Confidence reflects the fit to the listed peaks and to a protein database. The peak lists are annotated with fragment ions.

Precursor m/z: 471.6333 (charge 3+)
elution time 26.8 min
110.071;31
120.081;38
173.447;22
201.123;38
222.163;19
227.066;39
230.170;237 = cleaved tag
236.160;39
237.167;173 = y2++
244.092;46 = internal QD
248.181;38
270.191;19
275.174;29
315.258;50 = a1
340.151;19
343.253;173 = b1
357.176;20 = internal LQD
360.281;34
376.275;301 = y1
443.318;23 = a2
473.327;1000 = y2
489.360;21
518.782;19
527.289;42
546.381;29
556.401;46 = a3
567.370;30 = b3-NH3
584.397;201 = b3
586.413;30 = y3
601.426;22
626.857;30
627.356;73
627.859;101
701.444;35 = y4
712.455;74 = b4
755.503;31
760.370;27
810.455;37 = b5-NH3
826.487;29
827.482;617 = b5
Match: (tmt)-IQLQDIPK(tmt)
Conf.: 99%
Mods: a TMT 6/10/11-plex tag on the N-terminus and a TMT 6/10/11-plex tag on K8
Monoisotopic mass: 1411.8804 Da
Error: -1.7 ppm
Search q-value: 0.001
Precursor neutral mass: 1411.878 Da
Stretches of unproven order: Q2-L3

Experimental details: The sample was prepared from Arabidopsis thaliana. Enzyme: trypsin. Peptides were fragmented with HCD and the spectra were recorded on Q Exactive.